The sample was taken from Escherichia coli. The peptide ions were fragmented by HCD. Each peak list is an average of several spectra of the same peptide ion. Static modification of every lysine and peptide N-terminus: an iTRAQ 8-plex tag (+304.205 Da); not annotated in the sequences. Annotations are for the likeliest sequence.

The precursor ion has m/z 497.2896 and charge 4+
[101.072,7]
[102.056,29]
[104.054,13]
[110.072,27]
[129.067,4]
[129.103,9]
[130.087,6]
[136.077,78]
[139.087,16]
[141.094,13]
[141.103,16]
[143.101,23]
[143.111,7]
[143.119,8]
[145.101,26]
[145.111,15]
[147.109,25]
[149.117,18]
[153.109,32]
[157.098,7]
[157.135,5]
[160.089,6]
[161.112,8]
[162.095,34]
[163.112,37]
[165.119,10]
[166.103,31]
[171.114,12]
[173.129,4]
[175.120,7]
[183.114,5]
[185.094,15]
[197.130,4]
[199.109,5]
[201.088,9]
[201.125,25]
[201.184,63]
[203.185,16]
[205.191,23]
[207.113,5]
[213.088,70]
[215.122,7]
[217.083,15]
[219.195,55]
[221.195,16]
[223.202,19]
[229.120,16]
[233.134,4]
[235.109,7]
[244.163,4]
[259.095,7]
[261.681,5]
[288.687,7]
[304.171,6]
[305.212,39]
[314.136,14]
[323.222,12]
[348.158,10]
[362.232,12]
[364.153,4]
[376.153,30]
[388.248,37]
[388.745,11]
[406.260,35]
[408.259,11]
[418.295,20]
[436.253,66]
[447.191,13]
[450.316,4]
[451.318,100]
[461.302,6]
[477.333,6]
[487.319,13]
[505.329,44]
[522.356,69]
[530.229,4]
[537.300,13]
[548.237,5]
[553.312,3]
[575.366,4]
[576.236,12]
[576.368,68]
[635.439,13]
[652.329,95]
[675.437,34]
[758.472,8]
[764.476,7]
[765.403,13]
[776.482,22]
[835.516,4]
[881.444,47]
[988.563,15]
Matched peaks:
451.318  y1 +K
522.356  y2 +A
261.681  y2++
635.439  y3 +I
764.476  y4 +E
835.516  y5 +A
406.260  b1 +T
505.329  b2 +V
576.368  b3 +A
675.437  b4 +V
776.482  b5 +T
988.563  b7 +PD
487.319  b2-H2O
758.472  b5-H2O
477.333  a2
314.136  internal TPD
364.153  internal YAE
376.153  internal PDY
447.191  internal PDYA
576.236  internal PDYAE
102.056  imm E
136.077  imm Y
305.212  intact tag
Rank 1: TVAVTPDYAEIAK
ID confidence: secure, 99%
Modifications: only the fixed ones; Chemical formula: C76[13C]14H148N20[15N]2O27; Matched intensity: 36%; Bond coverage: 11 of 12; Protein: Respiratory nitrate reductase 1 alpha chain (narG, P09152); Position in protein: 278-290; Organism: Escherichia coli; Order not shown by the fragments: P6-D7